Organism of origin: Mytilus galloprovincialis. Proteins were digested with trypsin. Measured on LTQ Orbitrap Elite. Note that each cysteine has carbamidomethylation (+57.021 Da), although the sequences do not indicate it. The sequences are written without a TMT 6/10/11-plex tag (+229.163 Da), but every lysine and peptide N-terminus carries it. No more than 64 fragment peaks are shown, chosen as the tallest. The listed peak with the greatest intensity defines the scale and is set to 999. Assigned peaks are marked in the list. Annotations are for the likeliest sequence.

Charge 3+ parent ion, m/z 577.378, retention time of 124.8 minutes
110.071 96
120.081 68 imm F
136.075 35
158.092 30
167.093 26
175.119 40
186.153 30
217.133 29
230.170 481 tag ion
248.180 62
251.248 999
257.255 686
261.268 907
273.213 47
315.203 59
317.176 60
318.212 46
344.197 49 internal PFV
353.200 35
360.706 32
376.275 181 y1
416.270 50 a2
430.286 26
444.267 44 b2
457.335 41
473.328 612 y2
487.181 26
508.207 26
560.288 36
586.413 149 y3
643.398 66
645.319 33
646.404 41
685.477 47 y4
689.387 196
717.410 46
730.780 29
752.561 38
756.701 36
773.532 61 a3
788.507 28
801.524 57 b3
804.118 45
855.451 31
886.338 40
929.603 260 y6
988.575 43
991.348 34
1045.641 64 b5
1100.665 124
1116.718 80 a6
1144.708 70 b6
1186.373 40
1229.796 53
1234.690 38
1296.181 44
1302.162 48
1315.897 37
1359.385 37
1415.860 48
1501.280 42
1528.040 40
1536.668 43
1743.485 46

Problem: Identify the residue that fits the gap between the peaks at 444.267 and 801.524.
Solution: The residue mass of lysine (K) with a TMT 6/10/11-plex tag is 357.258, which matches the gap of 357.257.

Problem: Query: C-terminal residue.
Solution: That is lysine (K).

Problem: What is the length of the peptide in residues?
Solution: Its length is 9 residues.

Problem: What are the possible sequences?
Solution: DVKPFVLPK (0.99)

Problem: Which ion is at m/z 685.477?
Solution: Assignment for m/z 685.477: y4, i.e. the last 4 residues (VLPK), charge 1+.

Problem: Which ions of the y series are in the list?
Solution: y1, y2, y3, y4 and y6.

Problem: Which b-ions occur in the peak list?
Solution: b2, b3, b5 and b6.

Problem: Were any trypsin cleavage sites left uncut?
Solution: Zero.